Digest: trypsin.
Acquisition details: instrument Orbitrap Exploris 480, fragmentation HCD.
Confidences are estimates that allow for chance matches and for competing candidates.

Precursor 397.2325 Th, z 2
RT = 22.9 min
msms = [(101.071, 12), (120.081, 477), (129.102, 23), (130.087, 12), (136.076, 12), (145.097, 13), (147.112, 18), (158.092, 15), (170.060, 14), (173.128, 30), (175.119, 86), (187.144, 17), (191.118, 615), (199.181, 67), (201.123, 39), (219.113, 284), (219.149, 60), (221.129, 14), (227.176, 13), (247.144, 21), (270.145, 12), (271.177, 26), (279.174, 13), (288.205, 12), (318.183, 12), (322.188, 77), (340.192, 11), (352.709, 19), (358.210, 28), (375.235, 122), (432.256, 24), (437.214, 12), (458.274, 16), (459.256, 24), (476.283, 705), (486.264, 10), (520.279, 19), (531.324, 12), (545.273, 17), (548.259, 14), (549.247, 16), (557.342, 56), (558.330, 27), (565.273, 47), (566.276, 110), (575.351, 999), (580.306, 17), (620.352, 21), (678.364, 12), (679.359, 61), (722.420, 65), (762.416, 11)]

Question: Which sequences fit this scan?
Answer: {"AFVTSLR": "99%"}

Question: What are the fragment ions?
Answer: 575.35 is y5 | 476.28 is y4 | 191.12 is a2 | 120.08 is imm(F) | 219.11 is b2 | 375.24 is y3 | 175.12 is y1 | 722.42 is y6 | 219.15 is internal FV-28 | 557.34 is y5-18 | 201.12 is internal VT | 173.13 is internal VT-28 | 358.21 is y3-17 | 558.33 is y5-17 | 271.18 is y2-17 | 459.26 is y4-17 | 247.14 is internal FV | 352.71 is y6-18^2+ | 458.27 is y4-18 | 158.09 is y1-17 | 279.17 is y5-18^2+ | 288.21 is y2 | 318.18 is b3

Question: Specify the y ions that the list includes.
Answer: y1, y2, y3, y4, y5 and y6.